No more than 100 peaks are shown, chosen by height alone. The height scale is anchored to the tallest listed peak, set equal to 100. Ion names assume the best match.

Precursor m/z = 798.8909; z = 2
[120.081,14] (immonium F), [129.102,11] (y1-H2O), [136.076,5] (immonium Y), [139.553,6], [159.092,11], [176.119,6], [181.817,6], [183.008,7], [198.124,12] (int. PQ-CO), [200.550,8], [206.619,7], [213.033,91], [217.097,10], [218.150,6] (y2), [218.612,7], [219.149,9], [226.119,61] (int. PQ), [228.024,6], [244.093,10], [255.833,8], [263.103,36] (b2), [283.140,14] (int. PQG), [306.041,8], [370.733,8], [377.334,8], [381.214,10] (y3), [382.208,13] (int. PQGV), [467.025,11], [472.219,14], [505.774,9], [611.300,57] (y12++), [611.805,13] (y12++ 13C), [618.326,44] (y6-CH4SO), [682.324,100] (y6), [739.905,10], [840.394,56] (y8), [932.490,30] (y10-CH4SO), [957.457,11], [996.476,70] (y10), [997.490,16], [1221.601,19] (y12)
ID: FDLPQGVSAPGM(+15.99)YAK - 98%
Modified residues: oxidation on M12
Chemical formula: C72H109N17O22S
Calculated monoisotopic mass: 1595.7654 Da
Bond coverage: 7 of 14
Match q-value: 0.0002
Source protein: Efflux transporter periplasmic adaptor subunit (THSYN_13845, A0A2K8U8Q1)
Protein positions: 286-300
Residues whose order the peaks leave open: F1-D2, P4-Q5, G6-V7, S8-A9, P10-M12, A14-K15

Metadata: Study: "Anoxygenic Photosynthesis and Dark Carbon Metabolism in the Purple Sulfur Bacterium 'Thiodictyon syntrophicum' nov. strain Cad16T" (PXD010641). Organism(s): Candidatus Thiodictyon syntrophicum str. Cad16. Recorded for this sample: strain: Cad16T; genome: GCA_002813775.1; material: cells from in situ dialysis bag culture; medium: autotrophic Pfennig's medium II; setting: Lake Cadagno chemocline, in situ. The proteins were cleaved with trypsin. The peptide ions were fragmented by HCD; the mass spectrometer was Q Exactive.